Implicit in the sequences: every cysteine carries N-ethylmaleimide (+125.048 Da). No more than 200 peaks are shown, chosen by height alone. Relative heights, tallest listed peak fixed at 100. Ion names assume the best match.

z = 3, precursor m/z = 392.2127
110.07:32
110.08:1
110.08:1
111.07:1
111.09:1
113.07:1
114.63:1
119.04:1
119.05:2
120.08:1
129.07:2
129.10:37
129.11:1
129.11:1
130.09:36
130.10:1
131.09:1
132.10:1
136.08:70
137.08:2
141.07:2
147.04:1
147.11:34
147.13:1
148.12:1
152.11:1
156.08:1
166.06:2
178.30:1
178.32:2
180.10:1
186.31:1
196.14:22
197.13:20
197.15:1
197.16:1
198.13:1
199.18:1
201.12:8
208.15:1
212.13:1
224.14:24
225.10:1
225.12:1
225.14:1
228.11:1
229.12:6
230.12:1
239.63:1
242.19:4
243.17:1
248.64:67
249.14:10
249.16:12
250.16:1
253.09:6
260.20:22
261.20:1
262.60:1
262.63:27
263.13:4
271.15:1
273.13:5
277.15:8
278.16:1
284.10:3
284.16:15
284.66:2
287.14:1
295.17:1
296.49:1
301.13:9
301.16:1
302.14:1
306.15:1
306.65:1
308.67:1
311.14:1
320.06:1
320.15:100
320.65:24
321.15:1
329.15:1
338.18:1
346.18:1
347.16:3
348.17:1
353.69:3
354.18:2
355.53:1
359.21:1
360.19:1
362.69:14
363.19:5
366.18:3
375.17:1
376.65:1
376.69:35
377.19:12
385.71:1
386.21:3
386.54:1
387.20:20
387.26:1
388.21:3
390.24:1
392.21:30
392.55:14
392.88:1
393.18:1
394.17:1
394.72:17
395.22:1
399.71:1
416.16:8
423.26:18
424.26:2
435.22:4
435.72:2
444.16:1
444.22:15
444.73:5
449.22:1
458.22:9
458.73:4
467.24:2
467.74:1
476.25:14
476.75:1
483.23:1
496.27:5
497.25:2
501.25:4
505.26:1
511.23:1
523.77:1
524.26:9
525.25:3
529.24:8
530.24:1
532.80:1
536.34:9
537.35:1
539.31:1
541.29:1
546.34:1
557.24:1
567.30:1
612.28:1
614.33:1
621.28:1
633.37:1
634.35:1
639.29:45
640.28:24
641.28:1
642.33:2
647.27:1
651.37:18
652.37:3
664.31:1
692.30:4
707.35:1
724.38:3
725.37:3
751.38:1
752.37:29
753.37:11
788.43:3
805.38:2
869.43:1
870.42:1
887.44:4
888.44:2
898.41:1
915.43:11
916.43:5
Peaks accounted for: -
Sequences that fit: not identified
Measured neutral mass: 1173.616 Da

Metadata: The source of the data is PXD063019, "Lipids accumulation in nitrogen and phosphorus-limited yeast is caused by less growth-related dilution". The study covers Yarrowia lipolytica and Rhodotorula toruloides. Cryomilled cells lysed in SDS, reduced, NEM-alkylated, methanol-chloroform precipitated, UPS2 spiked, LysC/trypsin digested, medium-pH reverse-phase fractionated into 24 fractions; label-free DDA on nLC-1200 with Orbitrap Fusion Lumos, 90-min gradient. Sample conditions: strain: IFO0880; material: cells; method: label-free data-dependent acquisition, Orbitrap Fusion Lumos. The proteins had been digested by trypsin. The fragmentation method was HCD.